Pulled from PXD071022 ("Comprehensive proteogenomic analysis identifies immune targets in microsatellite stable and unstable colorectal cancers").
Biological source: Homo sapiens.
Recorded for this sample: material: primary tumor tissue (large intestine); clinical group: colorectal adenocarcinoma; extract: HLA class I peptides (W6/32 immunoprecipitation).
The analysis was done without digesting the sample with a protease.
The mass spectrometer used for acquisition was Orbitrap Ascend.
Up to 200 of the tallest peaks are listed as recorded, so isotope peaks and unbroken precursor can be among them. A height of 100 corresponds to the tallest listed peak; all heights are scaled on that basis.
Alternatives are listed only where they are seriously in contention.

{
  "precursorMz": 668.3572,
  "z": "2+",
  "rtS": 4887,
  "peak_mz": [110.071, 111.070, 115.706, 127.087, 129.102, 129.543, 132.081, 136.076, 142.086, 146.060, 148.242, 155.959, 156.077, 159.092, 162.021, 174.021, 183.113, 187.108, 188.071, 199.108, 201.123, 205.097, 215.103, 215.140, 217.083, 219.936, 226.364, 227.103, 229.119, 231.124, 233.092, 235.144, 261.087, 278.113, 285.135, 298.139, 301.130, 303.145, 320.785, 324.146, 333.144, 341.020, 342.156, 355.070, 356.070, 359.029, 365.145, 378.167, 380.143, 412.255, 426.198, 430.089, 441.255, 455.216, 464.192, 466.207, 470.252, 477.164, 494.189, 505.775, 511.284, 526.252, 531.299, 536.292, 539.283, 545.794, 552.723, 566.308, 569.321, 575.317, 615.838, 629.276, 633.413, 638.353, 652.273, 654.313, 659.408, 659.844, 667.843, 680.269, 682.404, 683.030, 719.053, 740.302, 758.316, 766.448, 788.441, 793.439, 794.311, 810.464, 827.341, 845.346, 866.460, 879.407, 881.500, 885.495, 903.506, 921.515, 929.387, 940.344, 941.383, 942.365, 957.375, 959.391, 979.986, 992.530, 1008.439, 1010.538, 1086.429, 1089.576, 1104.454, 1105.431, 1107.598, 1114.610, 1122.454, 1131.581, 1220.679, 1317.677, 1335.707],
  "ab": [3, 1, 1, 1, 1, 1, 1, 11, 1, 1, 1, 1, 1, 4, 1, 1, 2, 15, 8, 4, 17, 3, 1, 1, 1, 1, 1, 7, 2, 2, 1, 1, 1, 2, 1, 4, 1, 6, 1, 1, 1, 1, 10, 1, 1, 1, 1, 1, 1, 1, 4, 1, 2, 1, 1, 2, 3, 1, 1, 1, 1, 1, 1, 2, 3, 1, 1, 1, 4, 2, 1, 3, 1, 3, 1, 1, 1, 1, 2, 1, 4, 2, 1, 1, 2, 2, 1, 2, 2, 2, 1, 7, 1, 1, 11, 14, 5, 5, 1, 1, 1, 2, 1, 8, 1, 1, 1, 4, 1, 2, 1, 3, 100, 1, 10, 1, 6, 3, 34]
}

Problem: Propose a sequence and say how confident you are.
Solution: DLPEAQIVKHW
P(correct): 99%

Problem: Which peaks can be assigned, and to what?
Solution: 1107.598 = y9 | 1335.707 = parent | 201.123 = a2 | 881.500 = y7 | 342.156 = y2 | 227.103 = int. PE | 1220.679 = y10 | 1010.538 = y8 | 426.198 = int. PEAQ | 569.321 = y4 | 159.092 = immonium W | 298.139 = int. PEA | 682.404 = y5 | 199.108 = int. PE-CO | 470.252 = y3 | 110.071 = immonium H | 205.097 = y1 | 539.283 = int. PEAQI | 638.353 = int. PEAQIV | 1089.576 = y9-H2O | 229.119 = b2 | 810.464 = y6 | 793.439 = y6-NH3 | 441.255 = y7 2+ | 324.146 = y2-H2O | 992.530 = y8-H2O | 412.255 = int. AQIV | 505.775 = y8 2+ | 526.252 = b5 | 566.308 = b10 2+ | 654.313 = b6 | 866.460 = b8 | 455.216 = b4 | 545.794 = y9-NH3 2+ | 659.844 = parent-NH3 2+

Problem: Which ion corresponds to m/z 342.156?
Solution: m/z 342.156 is labelled y2, which refers to the last 2 residues (HW), charge 1+.

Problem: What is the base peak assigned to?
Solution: At m/z 1107.598: y9, corresponding to the last 9 residues (PEAQIVKHW), charge 1+.

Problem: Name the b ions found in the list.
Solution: b2, b4, b5, b6, b8 and b10.

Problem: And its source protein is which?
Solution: Nuclear pore complex protein Nup98-Nup96 (NUP98, P52948), residues 1259 to 1269.